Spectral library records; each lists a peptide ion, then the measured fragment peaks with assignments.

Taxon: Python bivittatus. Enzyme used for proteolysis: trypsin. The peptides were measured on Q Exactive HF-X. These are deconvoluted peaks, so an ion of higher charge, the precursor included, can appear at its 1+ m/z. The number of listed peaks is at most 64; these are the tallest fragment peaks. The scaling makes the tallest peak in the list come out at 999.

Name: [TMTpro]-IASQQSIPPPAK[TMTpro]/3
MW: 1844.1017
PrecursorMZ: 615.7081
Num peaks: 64
110.07 131
120.08 26
136.08 114
141.10 31 int. PA-CO
167.12 57 int. PP-CO
169.10 22 int. PA
175.12 51
195.11 78 int. PP
198.09 83 int. SQ-H2O
207.08 24
209.27 22
216.10 38 int. SQ
224.10 39
230.17 99
232.18 20
233.18 52
259.15 25
276.22 49
288.20 59
305.21 162 cleaved tag
309.12 22
323.23 118
330.22 23
376.29 25
388.29 68
390.30 64 a1
399.23 20
404.28 57
418.30 244 b1
434.26 46
451.32 311 y1
489.34 222 b2
502.30 20
522.36 206 y2
548.37 62 a3
558.36 85 b3-H2O
576.37 159 b3
593.39 30
619.41 799 y3
633.39 26
667.39 22
676.43 31 a4
686.42 95 b4-H2O
704.43 190 b4
716.46 999 y4
721.45 22
729.45 22
804.49 25 a5
813.52 537 y5
820.28 35
832.48 139 b5
861.46 50
891.52 33 a6
901.51 325 b6-H2O
919.52 206 b6
933.36 23
1004.61 24 a7
1014.59 44 b7-H2O
1032.43 24
1032.60 36 b7
1176.69 20
1230.68 28
1230.77 31
1296.75 26
P(correct): 0.99

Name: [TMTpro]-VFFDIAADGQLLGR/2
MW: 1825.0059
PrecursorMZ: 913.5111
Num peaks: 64
110.07 69
112.09 19 R-NH3 immonium
120.08 65 F immonium
136.08 33
157.11 14 y1-H2O
158.09 21 y1-NH3
159.09 17
175.12 98 y1
186.09 12 int. GQ
215.11 14 y2-NH3
230.17 99
232.14 18 y2
233.18 38
244.09 12 int. ADG
248.19 13
288.20 14
299.17 12 int. GQL
301.11 12 int. DGQ
305.21 114 cleaved tag
323.23 81
328.20 14 y3-NH3
345.22 18 y3
374.27 12
376.29 118 a1
388.29 26
402.27 50
404.28 249 b1
418.30 21
441.28 12 y4-NH3
451.32 109
458.31 14 y4
463.77 22
499.29 25
523.36 15 a2
548.38 13
551.35 77 b2
616.36 46
643.39 591 y6
698.42 23 b3
729.45 32
758.41 36 y7
813.45 164 b4
829.45 32 y8
842.53 26
900.49 83 y9
926.53 62 b5
997.57 49 b6
1013.57 313 y10
1068.60 27 b7
1128.60 58 y11
1183.63 85 b8
1275.67 71 y12
1368.71 31 b10
1422.74 264 y13
1521.81 42
1593.84 35
1596.85 49
1647.85 46
1652.87 100
1664.88 378
1669.89 744
1696.88 17
1808.00 26
1826.01 999 precursor
P(correct): 0.99